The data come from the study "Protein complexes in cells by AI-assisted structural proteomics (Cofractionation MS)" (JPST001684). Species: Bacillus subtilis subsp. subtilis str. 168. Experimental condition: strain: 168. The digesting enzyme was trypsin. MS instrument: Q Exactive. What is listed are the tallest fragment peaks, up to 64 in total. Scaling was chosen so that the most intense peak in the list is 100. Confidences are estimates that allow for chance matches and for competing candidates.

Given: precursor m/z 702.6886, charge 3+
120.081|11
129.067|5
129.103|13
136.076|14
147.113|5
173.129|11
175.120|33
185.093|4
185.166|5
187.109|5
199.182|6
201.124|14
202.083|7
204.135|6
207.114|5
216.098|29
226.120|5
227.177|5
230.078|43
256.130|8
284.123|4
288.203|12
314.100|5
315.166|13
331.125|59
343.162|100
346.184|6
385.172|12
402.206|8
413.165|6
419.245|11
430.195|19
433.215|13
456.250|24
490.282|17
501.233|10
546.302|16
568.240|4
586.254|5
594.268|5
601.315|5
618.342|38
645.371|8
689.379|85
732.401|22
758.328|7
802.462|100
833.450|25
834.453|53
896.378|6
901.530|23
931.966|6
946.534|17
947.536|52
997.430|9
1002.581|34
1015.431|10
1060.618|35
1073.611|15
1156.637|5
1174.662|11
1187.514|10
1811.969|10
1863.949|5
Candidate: TNDVAGDGTTTATVLAQAMIR
P(correct): 99%
Elemental formula: C86H148N26O33S
Monoisotopic mass: 2105.0423 Da
Mass error: +0.8 ppm
Cleavages seen: 15 of 20
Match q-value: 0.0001
Protein: Chaperonin GroEL (groEL, P28598)
Protein positions: 80-100
Precursor neutral mass: 2105.044 Da
Marked peaks: 175.12 (y(1)+) | 288.20 (y(2)+) | 419.25 (y(3)+) | 490.28 (y(4)+) | 618.34 (y(5)+) | 689.38 (y(6)+) | 802.46 (y(7)+) | 901.53 (y(8)+) | 1002.58 (y(9)+) | 1073.61 (y(10)+) | 1174.66 (y(11)+) | 216.10 (b(2)+) | 331.13 (b(3)+) | 430.20 (b(4)+) | 501.23 (b(5)+) | 601.32 (y(5)-NH3+) | 314.10 (b(3)-NH3+) | 413.17 (b(4)-NH3+) | 1015.43 (b(11)-H2O+) | 1187.51 (b(13)-H2O+) | 129.07 (internal-AG) | 173.13 (internal-TV-CO) | 201.12 (internal-TV) | 202.08 (internal-ND-CO) | 230.08 (internal-ND) | 343.16 (internal-DVAG)